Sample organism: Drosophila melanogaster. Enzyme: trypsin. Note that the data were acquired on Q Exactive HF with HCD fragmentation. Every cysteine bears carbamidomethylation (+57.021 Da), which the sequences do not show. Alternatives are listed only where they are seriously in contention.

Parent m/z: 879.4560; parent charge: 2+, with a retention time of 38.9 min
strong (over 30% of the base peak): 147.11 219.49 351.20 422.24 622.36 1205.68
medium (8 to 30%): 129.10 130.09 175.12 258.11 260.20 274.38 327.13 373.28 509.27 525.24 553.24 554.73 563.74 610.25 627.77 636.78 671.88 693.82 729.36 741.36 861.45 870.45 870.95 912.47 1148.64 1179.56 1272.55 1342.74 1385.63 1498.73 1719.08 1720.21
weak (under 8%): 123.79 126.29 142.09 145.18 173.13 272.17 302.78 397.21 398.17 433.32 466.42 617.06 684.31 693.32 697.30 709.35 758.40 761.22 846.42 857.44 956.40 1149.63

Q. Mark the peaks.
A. 147.11 is y1 +K, 260.20 is y2 +I, 373.28 is y3 +L, 1148.64 is y11, 1205.68 is y12 +G, 1342.74 is y13 +H, 671.88 is y13(2+), 553.24 is b5, 610.25 is b6 +G, 697.30 is b7 +S, 956.40 is b10 +ATS, 1272.55 is b13 +STQ, 636.78 is b13(2+), 1385.63 is b14 +L, 693.32 is b14(2+), 1498.73 is b15 +L, 129.10 is y1-H2O, 130.09 is y1-NH3, 398.17 is b4-H2O, 563.74 is b12-H2O(2+), 627.77 is b13-H2O(2+), 684.31 is b14-H2O(2+), 741.36 is b15-NH3(2+), 870.45 is precursor-H2O(2+), 870.95 is precursor-NH3(2+), 693.82 is b14(2+)+i

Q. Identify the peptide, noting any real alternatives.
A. ATNEHGSATSSTQLLIK
Certainty: near certain

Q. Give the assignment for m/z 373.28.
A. For m/z 373.28, the assignment is y3: the last 3 residues (LIK), charge 1+.

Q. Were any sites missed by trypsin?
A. Count: 0.

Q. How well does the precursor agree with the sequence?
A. Theory gives m/z 879.4550; the error is then +1.1 ppm.

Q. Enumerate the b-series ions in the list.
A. b5, b6, b7, b10, b13, b14 and b15.